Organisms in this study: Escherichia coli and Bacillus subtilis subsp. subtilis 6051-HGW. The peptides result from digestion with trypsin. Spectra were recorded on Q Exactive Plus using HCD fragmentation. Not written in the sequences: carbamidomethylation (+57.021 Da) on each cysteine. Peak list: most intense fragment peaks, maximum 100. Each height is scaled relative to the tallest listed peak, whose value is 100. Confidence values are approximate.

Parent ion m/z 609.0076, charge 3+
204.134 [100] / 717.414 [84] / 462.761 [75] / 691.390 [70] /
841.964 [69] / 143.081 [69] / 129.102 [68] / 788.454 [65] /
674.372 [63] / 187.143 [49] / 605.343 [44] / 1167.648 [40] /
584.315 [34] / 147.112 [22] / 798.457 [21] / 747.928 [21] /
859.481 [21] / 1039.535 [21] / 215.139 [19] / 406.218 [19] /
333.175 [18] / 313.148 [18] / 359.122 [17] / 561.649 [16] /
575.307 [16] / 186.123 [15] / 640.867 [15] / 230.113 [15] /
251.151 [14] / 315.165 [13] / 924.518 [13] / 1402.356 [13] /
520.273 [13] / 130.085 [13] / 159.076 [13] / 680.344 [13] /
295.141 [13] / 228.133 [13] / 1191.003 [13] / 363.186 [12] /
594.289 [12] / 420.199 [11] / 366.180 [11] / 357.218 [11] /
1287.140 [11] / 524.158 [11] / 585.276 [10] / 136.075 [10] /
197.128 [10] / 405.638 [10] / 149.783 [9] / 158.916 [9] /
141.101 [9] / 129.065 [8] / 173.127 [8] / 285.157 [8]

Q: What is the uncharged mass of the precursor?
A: The m/z less the proton mass (1.00728), all multiplied by 3, is 1824.001 Da.

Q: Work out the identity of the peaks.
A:
y(1) +K: 147.112
y(2) +G: 204.134
y(3) +E: 333.175
y(5) +EI: 575.307
y(6) +V: 674.372
y(7)^2+ +H: 406.218
y(8) +L: 924.518
y(8)^2+: 462.761
y(9) +D: 1039.535
y(9)^2+: 520.273
y(10) +K: 1167.648
y(10)^2+: 584.315
y(11)^2+ +I: 640.867
y(12)^2+ +T: 691.390
y(13)^2+ +L: 747.928
y(14)^2+ +T: 798.457
y(15)^2+ +S: 841.964
y(15)^3+: 561.649
b(2) +AA: 143.081
b(3) +S: 230.113
y(1)-H2O: 129.102
y(1)-NH3: 130.085
y(2)-H2O: 186.123
y(3)-H2O: 315.165
b(4)-H2O: 313.148
int AS: 159.076
int TL-CO: 187.143
int TL-H2O: 197.128
int TL: 215.139
int LH: 251.151
int DLH: 366.180

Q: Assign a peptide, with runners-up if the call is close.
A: AASTLTIKDLHVEIEGK
Chance of being right: 99%
Further peaks fit a co-eluting peptide: AGDDAAGLAISEK [z=2] - b(2) 129.065, b(4) 359.122, y(3) 363.186, y(7) 717.414, y(8) 788.454